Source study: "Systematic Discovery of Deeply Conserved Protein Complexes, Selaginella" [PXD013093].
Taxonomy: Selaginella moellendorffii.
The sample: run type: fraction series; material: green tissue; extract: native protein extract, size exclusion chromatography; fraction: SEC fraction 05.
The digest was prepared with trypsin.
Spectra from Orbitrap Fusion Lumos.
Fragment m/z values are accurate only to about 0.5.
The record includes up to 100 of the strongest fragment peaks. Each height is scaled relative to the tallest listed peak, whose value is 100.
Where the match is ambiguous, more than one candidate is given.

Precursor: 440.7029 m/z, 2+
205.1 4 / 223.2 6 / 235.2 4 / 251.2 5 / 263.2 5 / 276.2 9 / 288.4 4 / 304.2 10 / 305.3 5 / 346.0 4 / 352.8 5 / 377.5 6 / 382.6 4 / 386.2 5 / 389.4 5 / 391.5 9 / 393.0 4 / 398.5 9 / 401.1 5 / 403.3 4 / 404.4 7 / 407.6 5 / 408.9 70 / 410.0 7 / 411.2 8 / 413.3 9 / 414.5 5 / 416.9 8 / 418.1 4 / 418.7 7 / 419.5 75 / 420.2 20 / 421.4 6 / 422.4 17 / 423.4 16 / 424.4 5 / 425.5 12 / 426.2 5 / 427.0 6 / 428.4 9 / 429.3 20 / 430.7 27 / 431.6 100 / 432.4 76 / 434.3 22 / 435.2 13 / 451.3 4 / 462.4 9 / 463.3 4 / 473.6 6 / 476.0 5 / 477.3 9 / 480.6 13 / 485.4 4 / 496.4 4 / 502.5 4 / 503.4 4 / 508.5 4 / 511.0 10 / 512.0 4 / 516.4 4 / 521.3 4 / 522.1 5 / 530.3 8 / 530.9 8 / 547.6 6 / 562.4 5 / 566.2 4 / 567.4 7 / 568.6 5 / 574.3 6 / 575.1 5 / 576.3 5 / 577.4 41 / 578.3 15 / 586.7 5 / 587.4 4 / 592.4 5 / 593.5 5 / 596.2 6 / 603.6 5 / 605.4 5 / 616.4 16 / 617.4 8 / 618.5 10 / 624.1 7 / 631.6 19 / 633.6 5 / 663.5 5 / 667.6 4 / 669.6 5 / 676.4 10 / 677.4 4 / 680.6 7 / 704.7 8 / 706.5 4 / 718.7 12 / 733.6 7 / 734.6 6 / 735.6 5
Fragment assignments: [(462.4, "y3 +WTR"), (577.4, "y4 +D"), (676.4, "y5 +V"), (205.1, "b2 +M(+15.99)G"), (304.2, "b3 +V"), (605.4, "b5 +DW"), (706.5, "b6 +T"), (276.2, "a3 or y2"), (431.6, "parent-H2O^2"), (578.3, "y4 13C"), (677.4, "y5 13C")]
Leading candidate: M(+15.99)GVDWTR
Probability: 99%
Other candidates: -
Modifications: oxidation on M1
Formula: C37H57N11O12S
Share of listed intensity explained: 20%
Backbone bonds with an ion: 5 of 6
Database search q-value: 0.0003
Measured neutral mass: 879.391 Da